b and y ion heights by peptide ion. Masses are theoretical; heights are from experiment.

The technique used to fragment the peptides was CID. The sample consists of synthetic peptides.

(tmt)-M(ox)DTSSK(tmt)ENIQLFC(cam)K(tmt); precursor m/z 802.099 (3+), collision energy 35
536.306 25 y2
683.375 50 y3
684.347 50 b8^2
740.890 25 b9^2
861.461 25 b11^2
906.508 25 y11^2
924.517 25 y5
957.032 100 y12^2
1014.545 25 y13^2
1124.602 50 b6

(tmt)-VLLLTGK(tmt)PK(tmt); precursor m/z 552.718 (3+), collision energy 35
188.642 3 y1^2
329.239 38 b1
376.276 9 y1
415.797 9 y3^2
442.323 44 b2
444.308 36 y4^2
473.328 100 y2
494.831 34 y5^2
555.407 12 b3
592.413 57 b7^2
607.915 36 y7^2
640.939 2 b8^2
664.458 83 y8^2
668.491 23 b4
769.539 15 b5
826.560 4 b6
830.586 4 y3
887.608 12 y4
988.656 11 y5
1101.740 3 y6
1183.818 3 b7

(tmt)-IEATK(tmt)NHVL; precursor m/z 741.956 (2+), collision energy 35
343.254 7 b1
368.229 2 y3
470.793 2 y6^2
472.297 11 b2
482.272 3 y4
501.323 6 b5^2
506.311 2 y7^2
543.334 18 b3
558.345 9 b6^2
570.832 5 y8^2
626.874 100 b7^2
644.382 5 b4
676.409 66 b8^2
839.530 4 y5
940.578 5 y6
1001.640 4 b5
1011.615 10 y7
1115.682 4 b6
1140.657 9 y8
1252.741 2 b7

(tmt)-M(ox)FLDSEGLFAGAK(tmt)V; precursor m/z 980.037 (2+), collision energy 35
377.206 4 b1
475.344 12 y2
496.311 2 y8^2
524.274 5 b2
546.381 5 y3
603.403 27 y4
604.348 6 y10^2
637.358 9 b3
674.440 26 y5
752.385 69 b4
791.938 6 y13^2
821.508 26 y6
839.417 10 b5
921.497 95 b13^2
934.592 15 y7
968.460 13 b6
991.614 33 y8
1025.481 4 b7
1120.656 11 y9
1138.565 22 b8
1207.688 100 y10
1285.634 17 b9
1322.715 24 y11
1356.671 17 b10
1413.692 3 b11
1435.799 8 y12
1484.729 9 b12
1582.868 19 y13

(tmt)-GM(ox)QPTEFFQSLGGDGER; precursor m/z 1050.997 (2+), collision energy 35
361.183 100 y3
790.369 33 y8
889.429 33 b6
1212.564 33 y11
1539.707 100 y14
1740.810 67 b14